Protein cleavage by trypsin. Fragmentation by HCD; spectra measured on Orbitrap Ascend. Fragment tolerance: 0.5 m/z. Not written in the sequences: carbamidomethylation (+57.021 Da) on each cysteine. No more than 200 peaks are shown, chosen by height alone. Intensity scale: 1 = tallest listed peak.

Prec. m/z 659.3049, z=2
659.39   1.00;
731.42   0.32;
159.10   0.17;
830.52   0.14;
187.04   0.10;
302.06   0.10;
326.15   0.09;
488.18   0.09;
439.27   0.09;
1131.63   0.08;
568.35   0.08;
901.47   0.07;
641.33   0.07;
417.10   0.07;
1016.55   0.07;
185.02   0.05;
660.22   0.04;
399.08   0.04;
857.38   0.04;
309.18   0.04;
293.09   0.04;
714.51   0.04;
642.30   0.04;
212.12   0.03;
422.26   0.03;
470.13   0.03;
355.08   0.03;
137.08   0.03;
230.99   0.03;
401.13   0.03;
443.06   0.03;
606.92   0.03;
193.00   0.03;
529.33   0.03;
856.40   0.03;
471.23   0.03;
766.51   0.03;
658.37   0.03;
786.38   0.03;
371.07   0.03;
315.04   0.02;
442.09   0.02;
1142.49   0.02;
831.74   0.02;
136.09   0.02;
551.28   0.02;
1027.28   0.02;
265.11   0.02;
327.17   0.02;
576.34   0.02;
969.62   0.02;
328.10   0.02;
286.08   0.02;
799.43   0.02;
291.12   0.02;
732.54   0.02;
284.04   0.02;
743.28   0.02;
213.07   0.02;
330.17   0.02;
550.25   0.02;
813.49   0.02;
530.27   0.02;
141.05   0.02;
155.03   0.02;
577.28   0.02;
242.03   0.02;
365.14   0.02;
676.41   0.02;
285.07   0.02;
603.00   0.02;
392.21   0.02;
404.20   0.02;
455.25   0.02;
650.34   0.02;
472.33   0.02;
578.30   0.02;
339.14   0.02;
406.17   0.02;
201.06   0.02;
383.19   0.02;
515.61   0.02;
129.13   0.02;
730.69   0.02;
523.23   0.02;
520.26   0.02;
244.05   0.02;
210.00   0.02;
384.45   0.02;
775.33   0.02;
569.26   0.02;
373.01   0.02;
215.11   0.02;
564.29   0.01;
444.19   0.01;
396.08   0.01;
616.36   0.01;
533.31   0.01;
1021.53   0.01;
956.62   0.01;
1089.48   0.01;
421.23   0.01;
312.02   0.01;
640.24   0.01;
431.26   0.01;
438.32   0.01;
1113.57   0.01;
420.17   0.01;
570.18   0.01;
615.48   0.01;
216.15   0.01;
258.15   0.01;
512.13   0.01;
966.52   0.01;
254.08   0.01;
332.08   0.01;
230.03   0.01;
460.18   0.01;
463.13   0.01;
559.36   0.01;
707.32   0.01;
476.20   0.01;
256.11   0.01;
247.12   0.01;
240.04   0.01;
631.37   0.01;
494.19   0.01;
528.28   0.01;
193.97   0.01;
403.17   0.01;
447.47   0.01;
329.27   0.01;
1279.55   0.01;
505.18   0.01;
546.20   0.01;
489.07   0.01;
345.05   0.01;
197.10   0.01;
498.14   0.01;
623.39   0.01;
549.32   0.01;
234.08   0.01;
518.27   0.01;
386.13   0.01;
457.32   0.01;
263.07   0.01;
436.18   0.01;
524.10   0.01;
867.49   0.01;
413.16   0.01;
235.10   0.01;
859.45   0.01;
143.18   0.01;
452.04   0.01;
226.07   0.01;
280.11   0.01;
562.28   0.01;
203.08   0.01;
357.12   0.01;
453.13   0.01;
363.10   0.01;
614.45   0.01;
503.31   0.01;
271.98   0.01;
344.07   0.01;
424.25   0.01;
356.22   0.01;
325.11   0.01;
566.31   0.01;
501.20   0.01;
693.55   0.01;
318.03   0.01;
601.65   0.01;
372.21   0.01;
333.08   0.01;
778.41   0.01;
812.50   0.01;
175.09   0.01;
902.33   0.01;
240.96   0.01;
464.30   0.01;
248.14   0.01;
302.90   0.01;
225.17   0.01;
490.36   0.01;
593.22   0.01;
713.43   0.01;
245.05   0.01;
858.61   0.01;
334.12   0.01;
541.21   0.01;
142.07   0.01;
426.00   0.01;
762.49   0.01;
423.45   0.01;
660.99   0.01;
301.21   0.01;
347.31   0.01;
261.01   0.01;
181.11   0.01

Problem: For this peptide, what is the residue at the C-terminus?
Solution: K (lysine).

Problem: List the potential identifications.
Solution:
1. DADDAVYELNGK(+8) [99%]

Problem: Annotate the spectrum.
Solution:
- 136.09: Imm-Y
- 137.08: y1-H2O
- 155.03: y1
- 159.10: a2
- 187.04: b2
- 212.12: y2
- 284.04: b3-H2O
- 302.06: b3
- 309.18: y3-NH3
- 326.15: y3
- 399.08: b4-H2O
- 417.10: b4
- 422.26: y4-NH3
- 423.45: y4-NH3 isotope
- 439.27: y4
- 460.18: a5
- 470.13: b5-H2O
- 488.18: b5
- 489.07: b5 isotope
- 568.35: y5
- 731.42: y6
- 732.54: y6 isotope
- 830.52: y7
- 901.47: y8
- 902.33: y8 isotope
- 1016.55: y9
- 1089.48: b10-NH3
- 1113.57: y10-H2O
- 1131.63: y10